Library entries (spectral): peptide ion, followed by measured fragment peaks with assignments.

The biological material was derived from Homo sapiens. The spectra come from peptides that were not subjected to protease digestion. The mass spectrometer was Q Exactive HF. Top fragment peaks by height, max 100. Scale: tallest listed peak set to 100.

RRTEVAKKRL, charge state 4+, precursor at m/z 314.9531
89.120 2
89.219 2
93.163 2
102.055 3 Imm-E
104.033 2
105.173 2
110.072 3
111.849 2
112.032 2
112.088 2 Imm-R-NH3
112.185 2
113.071 2
114.344 2
114.836 2
119.661 2
126.055 3
129.066 2
129.103 63
130.774 5
130.785 18
130.797 3
130.835 2
131.082 7
137.366 2
139.949 2
142.751 2
147.077 4
147.113 3
157.061 2
157.109 3 b2^2+
173.129 15
175.119 7
175.214 2
179.906 2
186.634 3
189.087 3
200.140 9 y3-NH3^2+
201.124 3
207.633 3 b3^2+
208.715 8
209.103 2
218.151 2
226.156 4
242.712 2
250.141 2
254.162 2
264.685 4
268.177 2
268.798 2
272.656 1
276.170 2
288.204 15 y2
303.214 17
303.453 3
307.691 17
321.197 9
327.707 3
332.186 2
332.392 2
336.711 8
343.709 2
355.209 2
365.719 16
367.568 2 y9^3+
372.261 8
382.243 1
413.928 3
416.298 51 y3
427.765 3
443.228 2
515.305 16 a4
523.160 3
526.274 10 b4-NH3
528.362 11
543.300 85 b4
544.395 10 y4
551.331 4
605.555 3
629.403 10
642.369 33 b5
672.415 30
685.411 37 a6
713.407 21 b6
785.501 15
872.533 18
1054.149 4
1126.680 17
1143.706 100
1239.764 36
1256.792 94 parent
Confidence: 0.99

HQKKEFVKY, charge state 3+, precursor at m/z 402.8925
83.671 8
83.677 4
84.082 39 Imm-K-NH3
85.066 1
87.678 1
93.152 2
104.053 2
110.072 49 Imm-H
119.049 2
120.081 7 Imm-F
124.519 1
127.213 1
129.103 92
130.087 13
130.711 2
130.725 6
130.733 3
130.739 9
130.750 6
136.076 54 Imm-Y
147.113 17
150.059 3
155.093 8
165.055 18
182.082 26 y1
189.100 1 b3-NH3^2+
209.091 2
209.101 2
216.135 6
219.150 2
228.171 6
234.146 17
239.151 3
240.134 6
249.099 6 b2-NH3
252.656 3 b4-H2O^2+
256.130 2
265.482 1
265.552 1
266.125 16 b2
271.122 6
272.139 2
277.118 2
288.149 3
293.150 2 y2-NH3
310.176 14 y2
317.177 6 b5-H2O^2+
319.296 2
326.184 6 b5^2+
331.192 10
367.205 2
376.213 3 b3-H2O
385.718 4
387.559 2
393.700 4
394.228 2
396.890 2 parent-H2O^3+
397.551 2
399.717 3 b6^2+
409.249 2 y3
497.879 2
504.783 2 b8-NH3^2+
522.316 11 b4
522.952 3
526.799 2 y8-NH3^2+
543.271 12
556.245 2
571.267 32
571.313 3
571.737 2
630.303 8
632.379 4
634.170 2
640.286 3
658.295 17
676.309 7
685.361 3 y5
742.428 3
780.401 2
804.404 100
869.500 27 a7
897.496 24 b7
1025.592 7 b8
1043.601 21
1206.664 28 parent
Confidence: 0.99

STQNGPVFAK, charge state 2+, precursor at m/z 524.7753
74.061 11 Imm-T
82.597 6
83.678 6
83.684 5
83.691 41
84.045 34 Imm-Q-NH3
84.082 35 Imm-K-NH3
84.129 5
86.097 62
87.045 9
95.445 5
101.072 73 Imm-Q
108.013 5
110.072 9
112.934 5
114.314 5
116.071 50
120.081 6 Imm-F
129.103 52 y1-H2O
130.086 25 y1-NH3
130.751 14
130.763 29
130.769 24
130.779 24
132.102 10
136.076 8
143.082 35
147.113 50 y1
159.076 10
159.305 6
161.092 60 a2
169.134 7
171.077 47 b2-H2O
175.119 9
177.033 33
187.145 63
188.104 7
189.087 46 b2
208.879 6
208.889 25
215.139 9
218.150 52 y2
226.082 8
230.114 10 int(TQ)
299.135 10 b3-H2O
303.213 8
341.116 7
365.219 95 y3
367.152 7
434.204 10
451.232 11
475.272 7
479.224 8
507.012 8
507.201 13
510.807 10
523.072 13
557.293 8
561.341 12 y5
580.817 11
618.362 80 y6
625.186 8
631.342 30
680.370 1
689.358 10
715.380 15 y7-NH3
716.845 8
732.405 100 y7
842.451 60
843.437 73 y8-NH3
860.461 30 y8
1358.720 21
Confidence: 0.99

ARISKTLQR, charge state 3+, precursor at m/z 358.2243
74.765 2
83.699 17
84.045 15 Imm-Q-NH3
84.081 48 Imm-K-NH3
86.097 25 Imm-L/I
87.792 2
91.058 4
93.163 2
99.007 2
101.071 7 Imm-Q
102.055 2
104.742 2
120.081 4
129.066 2
129.103 100
130.767 7
130.780 23
130.794 8
131.082 2
141.937 2
147.113 8
159.077 3
159.313 3
169.134 3
171.150 4
175.119 17 y1
183.113 5
186.123 3
187.144 8
201.802 2
209.684 3
209.692 2
211.119 10 b2-NH3
216.135 3
217.107 4
228.146 9 b2
242.151 2
256.130 3
259.166 5
259.196 2
267.191 2
268.141 2
272.172 2
276.138 3
286.152 9 y2-NH3
287.008 4
289.162 3
298.188 14
301.187 9
303.177 34 y2
315.209 3
329.206 9 b6^2+
340.178 6
352.220 4 parent-H2O^3+
381.225 3
400.266 4 a4
402.234 32
410.253 4 b4-H2O
416.262 48 y3
417.384 2
428.262 15 b4
437.743 4
445.288 6
473.284 4
487.300 4
489.720 3
499.299 3 y4-H2O
509.580 3
512.320 3
517.309 44 y4
523.120 4
530.327 4
556.356 25 b5
656.459 3
716.392 30
972.908 4
1054.338 4
Confidence: 0.99

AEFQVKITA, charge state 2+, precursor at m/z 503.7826
70.066 7
72.082 17 Imm-V
74.061 22 Imm-T
74.918 1
83.863 1
84.045 7 Imm-E-H2O
84.082 28 Imm-K-NH3
86.097 34 Imm-L/I
90.056 17 y1
94.816 1
96.785 1
101.071 5 Imm-Q
102.056 21 Imm-E
104.053 2
106.778 2
110.060 2
110.072 23
120.081 81 Imm-F
125.967 1
129.103 39
132.102 2
136.076 6
138.055 2
142.543 2
147.112 1
155.082 24
159.113 2
163.542 2
165.102 13
167.056 3
173.092 100 a2
173.129 8
185.129 3
187.144 2 int(IT-CO)
191.103 47 y2
200.176 2 int(VK-CO)
201.087 79 b2
201.123 2
203.067 2
205.119 2
208.874 15
213.124 2
215.139 6 int(IT)
228.134 2 int(QV)
228.171 22 int(VK)
231.113 3
251.150 3
259.108 12
269.161 20
270.181 2
276.134 56 int(FQ)
299.062 4
304.187 4 y3
311.209 2
321.203 2 y6-H2O^2+
339.203 4
341.255 11 int(VKI)
343.233 3 int(KIT)
348.156 7 b3
356.228 6 int(QVK)
359.218 2
365.184 4
371.230 3
375.204 21 int(FQV)
387.168 9 int(EFQ-H2O)
394.739 3 y7-H2O^2+
403.743 4 y7^2+
405.176 4 int(EFQ)
414.271 2 y4-H2O
416.038 2
424.291 2
432.282 35 y4
439.762 7
442.300 6 int(VKIT)
448.770 4
452.288 9
469.314 4 int(QVKI)
476.179 2
476.215 9 b4
476.287 4
486.274 3
531.351 51 y5
558.252 3 b5-NH3
570.365 4
575.283 12 b5
598.372 3
616.383 41
641.399 5 y6-H2O
642.387 26 y6-NH3
643.379 3
659.411 13 y6
713.471 19
717.426 7
741.463 41
789.454 6 y7-NH3
806.477 26 y7
816.461 18 b7
Confidence: 0.99